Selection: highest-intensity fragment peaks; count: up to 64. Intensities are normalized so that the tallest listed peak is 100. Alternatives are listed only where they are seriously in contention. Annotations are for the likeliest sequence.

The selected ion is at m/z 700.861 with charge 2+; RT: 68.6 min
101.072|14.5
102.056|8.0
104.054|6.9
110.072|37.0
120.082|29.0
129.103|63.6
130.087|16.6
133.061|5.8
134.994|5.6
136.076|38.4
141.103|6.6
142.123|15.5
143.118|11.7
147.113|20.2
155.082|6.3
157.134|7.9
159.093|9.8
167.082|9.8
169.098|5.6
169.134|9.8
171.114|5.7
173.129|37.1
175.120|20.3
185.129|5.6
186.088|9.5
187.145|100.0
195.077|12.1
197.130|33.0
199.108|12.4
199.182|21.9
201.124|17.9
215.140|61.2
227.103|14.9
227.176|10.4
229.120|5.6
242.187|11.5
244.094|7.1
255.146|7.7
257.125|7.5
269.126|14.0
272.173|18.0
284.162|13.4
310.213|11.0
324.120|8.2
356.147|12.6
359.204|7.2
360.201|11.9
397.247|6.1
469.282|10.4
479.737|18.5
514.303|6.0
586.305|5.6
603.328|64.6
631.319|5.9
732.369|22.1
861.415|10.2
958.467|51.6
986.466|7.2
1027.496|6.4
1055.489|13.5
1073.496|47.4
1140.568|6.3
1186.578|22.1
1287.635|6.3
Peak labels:
  102.056 imm E
  120.082 imm F
  175.120 y1+
  187.145 a2+
  197.130 b2-H2O+
  199.108 int(PE-CO)
  201.124 int(IS(+27.99)-CO)
  215.140 b2+
  227.103 int(PE)
  229.120 int(IS(+27.99))
  255.146 y2-NH3+
  272.173 y2+
  310.213 b3-H2O+
  356.147 int(PEE)
  359.204 y3+
  479.737 y8++
  586.305 y5-NH3+
  603.328 y5+
  732.369 y6+
  861.415 y7+
  958.467 y8+
  1055.489 y9-H2O+
  1073.496 y9+
  1186.578 y10+
  1287.635 y11+
Assignment: ITIS(+27.99)PEEPFSPR
Probability: 0.90
Modified residues: formylation on S4
Theoretical neutral mass: 1399.6983 Da
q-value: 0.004
Observed mass: 1399.707 Da
Stretches of unproven order: P8-F9

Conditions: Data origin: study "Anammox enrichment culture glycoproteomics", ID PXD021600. Organisms in this study: Candidatus Kuenenia stuttgartensis and Candidatus Brocadia sapporoensis. The digestion used trypsin. Note that the data were acquired on Q Exactive with HCD fragmentation.